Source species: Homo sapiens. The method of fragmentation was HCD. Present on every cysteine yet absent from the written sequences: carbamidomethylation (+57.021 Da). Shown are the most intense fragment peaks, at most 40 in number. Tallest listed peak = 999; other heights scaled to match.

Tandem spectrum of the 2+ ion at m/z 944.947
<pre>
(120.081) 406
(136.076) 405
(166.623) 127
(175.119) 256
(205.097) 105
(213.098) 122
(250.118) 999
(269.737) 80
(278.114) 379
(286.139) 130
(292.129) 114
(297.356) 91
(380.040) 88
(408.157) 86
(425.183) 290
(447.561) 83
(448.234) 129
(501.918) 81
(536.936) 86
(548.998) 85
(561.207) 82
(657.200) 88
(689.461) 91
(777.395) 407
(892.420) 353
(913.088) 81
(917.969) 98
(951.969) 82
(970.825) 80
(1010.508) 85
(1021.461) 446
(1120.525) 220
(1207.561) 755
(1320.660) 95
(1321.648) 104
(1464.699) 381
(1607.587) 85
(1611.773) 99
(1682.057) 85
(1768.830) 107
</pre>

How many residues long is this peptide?
16 residues long.

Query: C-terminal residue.
Arginine (R)

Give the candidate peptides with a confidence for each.
  NYFGSLSVEDSLECLR: 0.99

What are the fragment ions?
a2 at 250.118, y10 at 1207.561, y8 at 1021.461, y6 at 777.395, imm F at 120.081, imm Y at 136.076, y13 at 1464.699, b2 at 278.114, y7 at 892.420, b3 at 425.183, y1 at 175.119, y9 at 1120.525, y3 at 448.234, int(FGS) at 292.129, int(FG) at 205.097, y14 at 1611.773, y11 at 1320.660, b3-NH3 at 408.157

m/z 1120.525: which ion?
m/z 1120.525, ion y9, the last 9 residues (VEDSLECLR), charge 1+.